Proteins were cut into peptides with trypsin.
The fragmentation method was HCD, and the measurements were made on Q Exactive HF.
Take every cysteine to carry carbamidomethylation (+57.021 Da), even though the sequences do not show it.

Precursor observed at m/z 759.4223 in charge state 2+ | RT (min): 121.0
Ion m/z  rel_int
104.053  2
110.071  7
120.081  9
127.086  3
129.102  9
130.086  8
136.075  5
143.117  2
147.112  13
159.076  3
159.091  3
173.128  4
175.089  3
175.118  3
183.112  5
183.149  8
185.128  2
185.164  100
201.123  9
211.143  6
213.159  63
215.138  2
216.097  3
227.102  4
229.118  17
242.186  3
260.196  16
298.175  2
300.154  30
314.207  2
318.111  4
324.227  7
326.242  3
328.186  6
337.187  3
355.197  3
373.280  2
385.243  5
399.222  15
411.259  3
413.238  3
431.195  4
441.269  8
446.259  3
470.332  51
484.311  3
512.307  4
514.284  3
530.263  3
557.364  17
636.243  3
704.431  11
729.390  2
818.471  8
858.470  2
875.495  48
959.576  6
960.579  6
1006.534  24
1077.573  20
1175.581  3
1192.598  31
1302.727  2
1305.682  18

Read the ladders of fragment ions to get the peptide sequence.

Precursor m/z 759.4223 at 2+ works out to 1516.830 Da neutral mass.

Reading from the C-terminal end, the y series starts at water plus a proton (19.018):
y1 147.112: +128.094 = K
y2 260.196: +113.084 = L/I
y3 373.280: +113.084 = L/I
y4 470.332: +97.052 = P
y5 557.364: +87.032 = S
y6 704.431: +147.067 = F
y7 818.471: +114.040 = N
y8 875.495: +57.024 = G
y9 1006.534: +131.039 = M
y10 1077.573: +71.039 = A
y11 1192.598: +115.025 = D
y12 1305.682: +113.084 = L/I
Subtract the last y ion from the whole peptide (MH+): 212.16 = possibly L/I + V (order not shown)

Series: b; read from: N-terminus; start: a proton (1.007):
b2 213.159: +212.152 = possibly L/I + V (order not shown)
b3 326.242: +113.083 = L/I
b4 441.269: +115.027 = D
b5 512.307: +71.038 = A

Sequence with mass gaps: <212.152>LDAMGNFSPLLK. L is written for L/I.

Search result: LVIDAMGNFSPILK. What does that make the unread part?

212.152: LV, 212.152 by calculation
The whole peptide comes to 1516.832 Da, against 1516.830 measured.

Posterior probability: 99%
Annotation: [(185.16, "a2"), (213.16, "b2"), (470.33, "y4"), (875.50, "y8"), (1192.60, "y11"), (300.15, "IDA internal"), (1006.53, "y9"), (1077.57, "y10"), (1305.68, "y12"), (557.36, "y5"), (229.12, "ID internal"), (260.20, "y2"), (399.22, "VIDA internal"), (147.11, "y1"), (704.43, "y6"), (120.08, "immonium F"), (129.10, "y1-18"), (201.12, "ID-28 internal"), (818.47, "y7"), (441.27, "b4"), (183.15, "PI-28 internal"), (130.09, "y1-17"), (324.23, "PIL internal"), (328.19, "VID internal"), (211.14, "PI internal"), (512.31, "b5"), (431.20, "IDAM internal"), (318.11, "DAM internal"), (326.24, "b3"), (411.26, "SPIL internal"), (1175.58, "y11-17"), (242.19, "y2-18"), (484.31, "a5"), (298.18, "SPI internal"), (373.28, "y3"), (104.05, "immonium M"), (858.47, "y8-17")]